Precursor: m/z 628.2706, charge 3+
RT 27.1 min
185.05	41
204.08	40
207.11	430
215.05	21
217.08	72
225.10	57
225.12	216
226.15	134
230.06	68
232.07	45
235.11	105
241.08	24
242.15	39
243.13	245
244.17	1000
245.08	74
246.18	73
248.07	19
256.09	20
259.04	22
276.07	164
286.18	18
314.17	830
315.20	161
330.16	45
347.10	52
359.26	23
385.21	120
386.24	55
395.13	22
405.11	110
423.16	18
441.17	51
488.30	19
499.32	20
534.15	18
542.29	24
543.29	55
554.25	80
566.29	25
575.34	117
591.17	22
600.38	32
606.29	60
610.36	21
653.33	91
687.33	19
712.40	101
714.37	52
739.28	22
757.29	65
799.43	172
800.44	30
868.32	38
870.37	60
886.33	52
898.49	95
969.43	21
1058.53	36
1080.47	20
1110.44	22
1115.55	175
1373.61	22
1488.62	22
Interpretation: YAC[Carbamidomethyl]DEEGC[Carbamidomethyl]VSHSELVK
Confidence in the match: secure
Alternative assignments: none
Monoisotopic mass: 1881.7873 Da
Matched intensity: 28%
Bond coverage: 12 of 15
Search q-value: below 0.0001
Protein's organism: Leishmania mexicana
Order taken from the database: Y1-A2, V15-K16
Matched peaks: 207.11 a2, 235.11 b2, 246.18 y2, 330.16 int SEL, 347.10 int AC[Carbamidomethyl]D, 359.26 y3, 395.13 b3, 405.11 int C[Carbamidomethyl]DE, 441.17 int SHSE, 488.30 y4, 534.15 int C[Carbamidomethyl]DEE, 575.34 y5, 687.33 y12(2+), 712.40 y6, 799.43 y7, 898.49 y8, 1058.53 y9, 1115.55 y10, 1373.61 y12

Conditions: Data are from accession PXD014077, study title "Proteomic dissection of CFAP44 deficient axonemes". Sample source (organism): Leishmania mexicana MHOM/GT/2001/U1103. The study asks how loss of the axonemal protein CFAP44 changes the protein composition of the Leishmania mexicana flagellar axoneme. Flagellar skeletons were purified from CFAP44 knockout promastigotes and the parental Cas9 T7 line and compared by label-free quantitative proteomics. Experimental condition: strain: MHOM/GT/2001/U1103 Cas9 T7; material: flagellar skeletons (axonemes) of promastigotes; genotype: parental (Cas9 T7); extract: detergent- and salt-insoluble flagellar skeleton fraction. The protease here was trypsin. Instrument = Q Exactive; fragmentation = HCD.